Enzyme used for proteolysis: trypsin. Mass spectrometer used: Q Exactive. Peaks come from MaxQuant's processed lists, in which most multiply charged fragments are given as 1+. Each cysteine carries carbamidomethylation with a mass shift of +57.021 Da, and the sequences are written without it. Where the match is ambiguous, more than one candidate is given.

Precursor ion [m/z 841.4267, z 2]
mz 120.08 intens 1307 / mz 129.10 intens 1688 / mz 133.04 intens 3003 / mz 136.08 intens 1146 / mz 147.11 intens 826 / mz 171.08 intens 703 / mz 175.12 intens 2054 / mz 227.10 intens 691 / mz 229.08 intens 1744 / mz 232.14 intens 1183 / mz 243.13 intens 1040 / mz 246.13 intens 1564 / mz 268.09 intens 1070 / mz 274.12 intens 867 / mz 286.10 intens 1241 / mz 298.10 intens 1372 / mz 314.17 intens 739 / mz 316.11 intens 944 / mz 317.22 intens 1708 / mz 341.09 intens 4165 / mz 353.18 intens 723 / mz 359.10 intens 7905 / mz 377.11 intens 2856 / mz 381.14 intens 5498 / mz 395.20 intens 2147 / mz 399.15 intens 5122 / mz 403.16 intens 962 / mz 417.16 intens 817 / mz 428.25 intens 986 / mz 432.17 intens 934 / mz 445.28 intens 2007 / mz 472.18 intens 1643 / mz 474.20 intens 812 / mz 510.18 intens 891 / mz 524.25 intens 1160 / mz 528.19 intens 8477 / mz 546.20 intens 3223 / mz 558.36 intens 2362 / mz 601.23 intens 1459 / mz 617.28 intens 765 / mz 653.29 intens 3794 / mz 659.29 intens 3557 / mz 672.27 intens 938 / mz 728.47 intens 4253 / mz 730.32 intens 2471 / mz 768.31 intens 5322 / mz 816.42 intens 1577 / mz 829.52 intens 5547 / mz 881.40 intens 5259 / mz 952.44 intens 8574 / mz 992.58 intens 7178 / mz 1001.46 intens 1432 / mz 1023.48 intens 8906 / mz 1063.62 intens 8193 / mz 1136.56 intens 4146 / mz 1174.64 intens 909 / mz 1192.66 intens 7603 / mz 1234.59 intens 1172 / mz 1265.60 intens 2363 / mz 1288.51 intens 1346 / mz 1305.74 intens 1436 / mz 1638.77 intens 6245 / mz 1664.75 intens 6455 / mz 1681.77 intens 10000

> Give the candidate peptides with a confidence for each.
ESCLEAYTGIIQGLK
Estimated probability: 0.99

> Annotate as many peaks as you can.
  129.10 y1-H2O
  133.04 imm. C(cam)
  136.08 imm. Y
  147.11 y1
  314.17 int(LEA)
  317.22 y3
  359.10 b3-H2O
  377.11 b3
  403.16 int(CLE)
  428.25 y4-NH3
  445.28 y4
  472.18 b4-H2O
  474.20 int(CLEA)
  558.36 y5
  601.23 b5-H2O
  672.27 b6-H2O
  728.47 y7
  829.52 y8
  992.58 y9
  1063.62 y10
  1174.64 y11-H2O
  1192.66 y11
  1305.74 y12

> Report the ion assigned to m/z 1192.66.
Ion: y11. m/z: 1192.66. Corresponds to the last 11 residues (EAYTGIIQGLK), charge 1+.